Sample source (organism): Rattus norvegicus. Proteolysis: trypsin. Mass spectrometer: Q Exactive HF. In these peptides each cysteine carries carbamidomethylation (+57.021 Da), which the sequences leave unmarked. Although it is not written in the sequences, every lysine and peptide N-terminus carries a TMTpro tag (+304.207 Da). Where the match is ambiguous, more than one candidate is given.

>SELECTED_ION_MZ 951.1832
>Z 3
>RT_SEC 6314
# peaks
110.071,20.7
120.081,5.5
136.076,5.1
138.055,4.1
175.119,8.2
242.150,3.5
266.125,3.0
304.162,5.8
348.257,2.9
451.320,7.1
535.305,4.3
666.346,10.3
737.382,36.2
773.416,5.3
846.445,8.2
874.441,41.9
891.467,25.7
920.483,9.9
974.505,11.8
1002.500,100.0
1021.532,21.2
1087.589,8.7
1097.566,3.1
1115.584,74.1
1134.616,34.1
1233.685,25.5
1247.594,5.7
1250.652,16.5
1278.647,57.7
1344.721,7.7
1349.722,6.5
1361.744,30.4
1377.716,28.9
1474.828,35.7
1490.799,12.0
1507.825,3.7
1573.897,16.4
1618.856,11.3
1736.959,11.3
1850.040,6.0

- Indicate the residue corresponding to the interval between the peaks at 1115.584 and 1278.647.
  Peak-to-peak difference 163.063; matches tyrosine (Y), residue mass 163.063.

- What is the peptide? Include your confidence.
  TEMAHQLYVLQVLTFNLLEER
Match confidence: confident

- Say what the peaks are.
  1002.500 -> b(6); 1115.584 -> b(7); 1278.647 -> b(8); 874.441 -> b(5); 737.382 -> b(4); 1474.828 -> y(12); 1134.616 -> y(9); 1361.744 -> y(11); 1377.716 -> b(9); 1233.685 -> y(10); 1021.532 -> y(8); 110.071 -> immonium H; 1250.652 -> a(8); 1573.897 -> y(13); 1490.799 -> b(10); 974.505 -> a(6); 1618.856 -> b(11); 1736.959 -> y(14); 666.346 -> b(3); 920.483 -> y(7); 1087.589 -> a(7); 175.119 -> y(1); 846.445 -> a(5); 1344.721 -> y(11)-NH3; 1349.722 -> a(9); 1850.040 -> y(15); 304.162 -> y(2); 120.081 -> immonium F; 773.416 -> y(6); 136.076 -> immonium Y; 535.305 -> b(2); 242.150 -> internal-QL; 1097.566 -> b(7)-H2O; 266.125 -> internal-HQ